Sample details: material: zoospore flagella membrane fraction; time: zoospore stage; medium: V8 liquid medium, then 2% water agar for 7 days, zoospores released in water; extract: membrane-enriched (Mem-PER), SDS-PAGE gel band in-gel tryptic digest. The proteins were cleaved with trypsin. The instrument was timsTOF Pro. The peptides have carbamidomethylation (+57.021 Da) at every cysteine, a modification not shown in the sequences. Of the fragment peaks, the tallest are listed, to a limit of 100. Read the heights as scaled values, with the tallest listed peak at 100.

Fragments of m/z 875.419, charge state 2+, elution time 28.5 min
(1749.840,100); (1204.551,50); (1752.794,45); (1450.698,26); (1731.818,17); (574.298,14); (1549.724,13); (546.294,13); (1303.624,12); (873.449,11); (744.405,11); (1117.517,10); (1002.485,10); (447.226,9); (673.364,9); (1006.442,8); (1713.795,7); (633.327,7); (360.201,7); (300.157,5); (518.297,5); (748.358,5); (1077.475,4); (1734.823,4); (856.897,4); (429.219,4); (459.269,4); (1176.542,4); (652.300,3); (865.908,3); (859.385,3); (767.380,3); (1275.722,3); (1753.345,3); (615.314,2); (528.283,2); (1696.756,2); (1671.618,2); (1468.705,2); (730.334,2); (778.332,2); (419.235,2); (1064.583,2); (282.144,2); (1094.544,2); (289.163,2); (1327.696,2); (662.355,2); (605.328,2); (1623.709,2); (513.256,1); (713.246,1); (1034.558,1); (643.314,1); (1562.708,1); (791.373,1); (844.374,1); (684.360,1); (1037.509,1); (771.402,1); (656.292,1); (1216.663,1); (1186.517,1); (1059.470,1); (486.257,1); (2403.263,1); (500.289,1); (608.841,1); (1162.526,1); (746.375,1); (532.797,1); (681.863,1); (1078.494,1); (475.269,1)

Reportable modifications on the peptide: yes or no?
None.

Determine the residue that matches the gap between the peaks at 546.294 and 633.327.
The residue mass of serine (S) is 87.032, which matches the gap of 87.033.

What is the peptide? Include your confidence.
{"EAVFVSDEEAVDVAGGR": 0.99}

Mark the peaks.
precursor 1749.84 | y12 1204.55 | y14 1450.70 | y6 574.30 | b5 546.29 | y13 1303.62 | y9 873.45 | y8 744.41 | y11 1117.52 | y10 1002.49 | b4 447.23 | y7 673.36 | b9 1006.44 | b6 633.33 | y4 360.20 | b3 300.16 | a5 518.30 | b7 748.36 | b10 1077.48 | b4-H2O 429.22 | y5 459.27 | b11 1176.54 | b8-H2O 859.39 | b6-H2O 615.31 | b5-H2O 528.28 | b3-H2O 282.14 | y3 289.16 | a6 605.33 | y13-H2O++ 643.31 | b10-H2O 1059.47

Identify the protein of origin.
Inhibitor of growth protein 4 (AM587_10010288, W2KT12), residues 40 to 56.